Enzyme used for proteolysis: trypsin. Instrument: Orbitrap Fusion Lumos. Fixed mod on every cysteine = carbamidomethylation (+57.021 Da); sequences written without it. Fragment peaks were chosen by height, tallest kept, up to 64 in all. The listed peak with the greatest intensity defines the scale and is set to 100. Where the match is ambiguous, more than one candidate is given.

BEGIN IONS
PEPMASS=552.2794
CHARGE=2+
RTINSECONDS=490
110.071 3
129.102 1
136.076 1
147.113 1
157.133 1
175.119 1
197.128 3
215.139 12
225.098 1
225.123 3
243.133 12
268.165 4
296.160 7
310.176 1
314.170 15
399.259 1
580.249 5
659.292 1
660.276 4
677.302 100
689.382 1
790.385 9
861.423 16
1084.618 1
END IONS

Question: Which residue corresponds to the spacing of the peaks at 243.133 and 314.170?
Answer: Here the gap is 71.037, a match for alanine (A) with its residue mass of 71.037.

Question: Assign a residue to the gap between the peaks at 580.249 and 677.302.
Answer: Gap of 97.053 observed, consistent with residue mass 97.053 for proline (P).

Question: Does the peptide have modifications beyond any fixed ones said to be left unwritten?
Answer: No modification to report.

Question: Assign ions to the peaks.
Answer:
175.12	y1
580.25	y5
677.30	y6
790.39	y7
861.42	y8
243.13	b2
314.17	b3
659.29	y6-H2O
660.28	y6-NH3
225.12	b2-H2O
296.16	b3-H2O
215.14	a2
268.17	internal-LPG

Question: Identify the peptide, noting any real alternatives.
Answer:
#1 ELALPGCTSR: high, 99%

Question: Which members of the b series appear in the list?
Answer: b2 and b3.

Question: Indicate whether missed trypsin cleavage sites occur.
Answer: None were missed.

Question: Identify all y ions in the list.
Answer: y1, y5, y6, y7 and y8.